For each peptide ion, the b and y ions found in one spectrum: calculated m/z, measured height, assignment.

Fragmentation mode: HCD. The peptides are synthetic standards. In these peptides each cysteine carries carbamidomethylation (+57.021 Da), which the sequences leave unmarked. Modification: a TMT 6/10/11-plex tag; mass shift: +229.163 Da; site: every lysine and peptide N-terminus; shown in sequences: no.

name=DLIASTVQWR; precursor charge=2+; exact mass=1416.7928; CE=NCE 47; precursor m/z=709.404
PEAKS
175.119(41) <y1+>
345.197(100) <b1+>
361.198(11) <y2+>
458.281(52) <b2+>
489.257(5) <y3+>
571.365(35) <b3+>
588.325(3) <y4+>
642.402(21) <b4+>
689.373(2) <y5+>
729.434(12) <b5+>
776.405(3) <y6+>
830.482(5) <b6+>
847.442(5) <y7+>
960.526(3) <y8+>
1073.610(6) <y9+>

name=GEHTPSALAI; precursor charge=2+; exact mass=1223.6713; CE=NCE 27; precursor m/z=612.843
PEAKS
203.139(4) <y2+>
316.223(2) <y3+>
419.716(10) <b6++>
455.235(67) <b7++>
511.777(100) <b8++>
547.296(90) <b9++>
553.293(5) <b3+>
571.345(8) <y6+>
654.341(15) <b4+>
909.463(3) <b7+>
1022.547(2) <b8+>

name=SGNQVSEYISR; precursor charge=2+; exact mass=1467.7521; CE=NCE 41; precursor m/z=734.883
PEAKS
175.119(82) <y1+>
262.151(22) <y2+>
317.202(29) <b1+>
374.224(14) <b2+>
375.235(11) <y3+>
488.267(37) <b3+>
538.298(54) <y4+>
616.325(100) <b4+>
667.341(9) <y5+>
715.394(40) <b5+>
754.373(23) <y6+>
802.426(33) <b6+>
853.441(16) <y7+>
931.468(88) <b7+>
981.500(9) <y8+>
1094.532(30) <b8+>
1095.543(15) <y9+>
1152.564(18) <y10+>
1207.616(4) <b9+>

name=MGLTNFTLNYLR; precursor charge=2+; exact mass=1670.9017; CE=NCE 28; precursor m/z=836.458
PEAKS
175.119(100) <y1+>
361.211(100) <b1+>
531.316(100) <b3+>
1141.600(50) <y9+>
1311.706(50) <y11+>

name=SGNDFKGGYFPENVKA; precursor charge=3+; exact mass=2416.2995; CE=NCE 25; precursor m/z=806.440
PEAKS
443.763(14) <y6++>
447.313(23) <y2+>
517.298(6) <y7++>
554.314(13) <b6++>
582.824(10) <b7++>
603.294(43) <b4+>
611.335(12) <b8++>
660.424(15) <y4+>
692.867(32) <b9++>
766.401(100) <b10++>
834.480(7) <y11++>
879.449(13) <b12++>
886.520(52) <y6+>
908.014(75) <y12++>
936.470(9) <b13++>
986.004(11) <b14++>
1033.588(10) <y7+>

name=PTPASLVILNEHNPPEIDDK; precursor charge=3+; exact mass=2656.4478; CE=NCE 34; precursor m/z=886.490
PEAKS
376.276(46) <y1+>
428.271(13) <b2+>
473.258(8) <y6++>
491.303(21) <y2+>
521.785(59) <y7++>
596.361(3) <b4+>
606.330(10) <y3+>
647.335(8) <y9++>
683.393(13) <b5+>
719.414(10) <y4+>
751.432(31) <b12++>
796.477(21) <b6+>
808.454(59) <b13++>
848.456(5) <y5+>
856.980(5) <b14++>
895.545(36) <b7+>
945.509(28) <y6+>
1008.629(23) <b8+>
1042.562(100) <y7+>
1121.713(8) <b9+>
1141.597(3) <b19++>
1156.605(13) <y8+>
1235.756(10) <b10+>
1364.799(18) <b11+>
1615.901(8) <b13+>

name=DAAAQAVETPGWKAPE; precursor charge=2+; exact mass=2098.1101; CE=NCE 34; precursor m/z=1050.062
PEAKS
245.113(14) <y2+>
316.150(3) <y3+>
345.197(73) <b1+>
416.234(64) <b2+>
487.271(92) <b3+>
558.308(75) <b4+>
673.408(34) <y4+>
686.367(100) <b5+>
757.404(90) <b6+>
856.473(55) <b7+>
859.488(11) <y5+>
892.491(62) <b13++>
916.509(7) <y6+>
928.009(36) <b14++>
976.536(2) <b15++>
985.515(55) <b8+>
1013.562(68) <y7+>
1086.563(36) <b9+>
1114.609(14) <y8+>
1240.637(5) <b11+>
1243.652(12) <y9+>
1342.720(7) <y10+>
1413.758(7) <y11+>
1426.716(4) <b12+>
1541.816(3) <y12+>
1612.853(3) <y13+>
1683.890(1) <y14+>

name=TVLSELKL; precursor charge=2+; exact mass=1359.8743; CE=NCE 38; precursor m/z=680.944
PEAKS
331.218(100) <b1+>
430.286(98) <b2+>
489.360(64) <y2+>
543.370(75) <b3+>
602.444(62) <y3+>
615.397(100) <b7++>
630.402(38) <b4+>
731.486(31) <y4+>
759.445(73) <b5+>
818.518(94) <y5+>
872.529(44) <b6+>
931.603(75) <y6+>
1030.671(51) <y7+>